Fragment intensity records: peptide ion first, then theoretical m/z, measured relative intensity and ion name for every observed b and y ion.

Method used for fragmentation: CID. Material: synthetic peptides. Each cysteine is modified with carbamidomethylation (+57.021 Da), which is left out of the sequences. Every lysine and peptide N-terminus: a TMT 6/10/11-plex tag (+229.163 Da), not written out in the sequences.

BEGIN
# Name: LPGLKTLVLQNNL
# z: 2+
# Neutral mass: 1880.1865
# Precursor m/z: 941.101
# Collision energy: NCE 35
#质荷比;相对强度;归属
343.254;33;b1
360.188;5;y3
440.307;2;b2
488.246;6;y4
497.328;7;b3
534.863;12;b6^2+
591.405;16;b7^2+
601.330;6;y5
610.413;9;b4
636.398;2;y9^2+
640.939;50;b8^2+
697.481;47;b9^2+
700.399;15;y6
721.451;1;y11^2+
761.510;76;b10^2+
769.977;50;y12^2+
813.483;7;y7
818.532;87;b11^2+
875.553;92;b12^2+
914.531;14;y8
967.670;12;b5
1068.718;12;b6
1181.802;20;b7
1271.788;13;y9
1280.871;40;b8
1384.873;2;y10
1393.955;22;b9
1441.894;6;y11
1522.013;20;b10
1538.947;100;y12
1636.056;1;b11
END

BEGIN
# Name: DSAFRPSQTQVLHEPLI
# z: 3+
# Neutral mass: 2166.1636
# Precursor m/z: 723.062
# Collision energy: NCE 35
#质荷比;相对强度;归属
245.186;2;y2
342.239;9;y3
345.197;2;b1
471.281;1;y4
503.266;1;b3
559.793;1;b8^2+
608.340;2;y5
610.317;2;b9^2+
674.346;12;b10^2+
681.375;2;y12^2+
780.423;32;b12^2+
848.952;32;b13^2+
911.994;1;y16^2+
913.473;100;b14^2+
1559.838;1;b12
END

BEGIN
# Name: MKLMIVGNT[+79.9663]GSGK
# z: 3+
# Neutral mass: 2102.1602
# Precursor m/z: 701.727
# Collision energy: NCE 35
#质荷比;相对强度;归属
359.738;11;b2^2+
361.211;3;b1
376.276;40;y1
416.280;17;b3^2+
433.297;24;y2
436.707;1;y6^2+
465.218;6;y7^2+
481.800;41;b4^2+
514.752;5;y8^2+
520.329;12;y3
538.342;74;b5^2+
571.294;19;y9^2+
577.351;73;y4
587.876;53;b6^2+
616.387;32;b7^2+
636.815;12;y10^2+
673.409;100;b8^2+
693.357;9;y11^2+
718.469;8;b2
758.365;13;y5
763.916;4;b9^2+
792.426;7;b10^2+
831.553;25;b3
835.942;4;b11^2+
864.453;9;b12^2+
871.986;5;y12^2+
872.408;4;y6
929.429;20;y7
962.593;6;b4
1028.498;9;y8
1075.677;14;b5
1141.582;2;y9
1174.746;13;b6
1231.767;4;b7
1272.622;3;y10
1345.810;2;b8
END